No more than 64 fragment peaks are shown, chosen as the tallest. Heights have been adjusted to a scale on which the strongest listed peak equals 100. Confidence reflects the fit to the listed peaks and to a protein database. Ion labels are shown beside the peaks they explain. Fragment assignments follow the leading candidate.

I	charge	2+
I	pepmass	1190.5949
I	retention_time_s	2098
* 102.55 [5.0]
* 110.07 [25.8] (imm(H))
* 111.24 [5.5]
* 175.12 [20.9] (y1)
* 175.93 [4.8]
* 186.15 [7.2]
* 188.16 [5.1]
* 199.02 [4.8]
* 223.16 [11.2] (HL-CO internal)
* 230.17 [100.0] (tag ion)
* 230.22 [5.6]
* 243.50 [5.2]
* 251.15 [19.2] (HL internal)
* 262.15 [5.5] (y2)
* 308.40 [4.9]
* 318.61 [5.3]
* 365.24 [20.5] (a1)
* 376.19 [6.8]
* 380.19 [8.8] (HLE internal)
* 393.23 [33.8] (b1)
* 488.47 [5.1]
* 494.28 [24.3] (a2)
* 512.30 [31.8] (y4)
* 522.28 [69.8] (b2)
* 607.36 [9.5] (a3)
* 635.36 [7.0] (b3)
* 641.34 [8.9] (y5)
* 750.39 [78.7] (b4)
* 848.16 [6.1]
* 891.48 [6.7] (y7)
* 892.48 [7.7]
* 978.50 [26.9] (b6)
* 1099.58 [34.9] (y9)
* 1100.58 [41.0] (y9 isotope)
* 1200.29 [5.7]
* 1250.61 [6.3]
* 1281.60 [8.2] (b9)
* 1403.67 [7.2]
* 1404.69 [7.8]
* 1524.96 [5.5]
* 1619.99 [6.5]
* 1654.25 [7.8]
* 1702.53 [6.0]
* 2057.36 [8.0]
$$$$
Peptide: [+229.1629]-YEIDLDTSDHAHLEHISR
Posterior probability: 99%
Not ruled out: none
Formula: C100[13C]4H159N28[15N]O35; Monoisotopic mass: 2379.1658 Da; Mass error: +4.0 ppm; Matched intensity: 81%; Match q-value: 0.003; Protein match: ATP-dependent 6-phosphofructokinase, muscle type (Pfkm, P47857); Residues: 755-772; Organism: Mus musculus; Neutral mass: 2379.175 Da; Residues the ladder does not order: L5-D6, T7-D9, H10-A11, H12-L13, H15-I16

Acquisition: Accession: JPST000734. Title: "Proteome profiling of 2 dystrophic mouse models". Organism: Mus musculus. Experimental condition: strain: C57BL/6 background; material: tibialis anterior muscle; health: mixed: healthy and Duchenne muscular dystrophy models; multiplexed genotypes: wild type, mdx, mdx52 (3 mice each); fraction: IEF fraction 66. enzyme=trypsin. For these measurements the instrument was Q Exactive and fragmentation was done by HCD.